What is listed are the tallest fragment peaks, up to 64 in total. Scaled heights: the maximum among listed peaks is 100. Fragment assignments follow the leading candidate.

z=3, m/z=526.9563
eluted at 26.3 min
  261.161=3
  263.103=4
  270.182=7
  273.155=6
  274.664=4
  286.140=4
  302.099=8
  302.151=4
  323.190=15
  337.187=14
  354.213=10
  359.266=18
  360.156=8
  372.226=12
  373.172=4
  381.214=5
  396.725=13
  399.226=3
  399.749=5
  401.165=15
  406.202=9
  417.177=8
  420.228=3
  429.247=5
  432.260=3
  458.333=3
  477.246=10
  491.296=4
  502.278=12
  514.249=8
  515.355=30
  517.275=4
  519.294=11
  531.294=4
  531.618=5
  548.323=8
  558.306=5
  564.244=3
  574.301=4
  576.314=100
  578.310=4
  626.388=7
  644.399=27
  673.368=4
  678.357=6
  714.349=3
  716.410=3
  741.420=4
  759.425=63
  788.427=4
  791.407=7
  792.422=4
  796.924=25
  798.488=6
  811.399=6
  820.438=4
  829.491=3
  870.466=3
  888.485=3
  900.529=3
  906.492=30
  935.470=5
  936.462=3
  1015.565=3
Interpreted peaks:
- y3 +IVK, 359.266
- y4 +V, 458.333
- y5 +G, 515.355
- y6 +E, 644.399
- y7 +D, 759.425
- y8 +F, 906.492
- y9 2+ +P, 502.278
- b3 +SGK, 273.155
- b4 +V, 372.226
- b5 +F, 519.294
- b6 +G, 576.314
- b7 +P, 673.368
- b7 2+, 337.187
- b8 +F, 820.438
- b9 +D, 935.470
- y6-H2O, 626.388
- y7-H2O, 741.420
- y8-H2O, 888.485
- b4-H2O, 354.213
- b6-H2O, 558.306
- a5, 491.296
- a6, 548.323
- internal FD, 263.103
- internal GVI, 270.182
- internal EGV, 286.140
- internal DEG, 302.099
- internal FGP, 302.151
- internal PFD, 360.156
- internal EGVI, 399.226
- internal DEGV, 401.165
- internal GPFD, 417.177
- internal GKVF, 432.260
Possible sequences:
* SGKVFGPFDEGVIVK	confident, 99%
Molecular formula: C74H115N17O21
Monoisotopic mass: 1577.8453 Da
Precursor mass error: +1.1 ppm
Share of listed intensity explained: 70%
Cleavages seen: 10 of 14
Precursor neutral mass: 1577.847 Da
Order not shown by the fragments: S1-K3, I13-K15

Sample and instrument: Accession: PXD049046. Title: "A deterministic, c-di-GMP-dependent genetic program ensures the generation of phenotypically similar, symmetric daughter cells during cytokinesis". The sample analysed here came from Myxococcus xanthus. Conditions of this sample: material: cells; treatment: biotin 100 µM and cephalexin 35 µg/ml; time: 4 h; medium: 1% CTT liquid medium; extract: streptavidin enrichment of biotinylated proteins, on-bead tryptic digest. The digestion used trypsin. Run on Orbitrap Exploris 480, fragmented with HCD.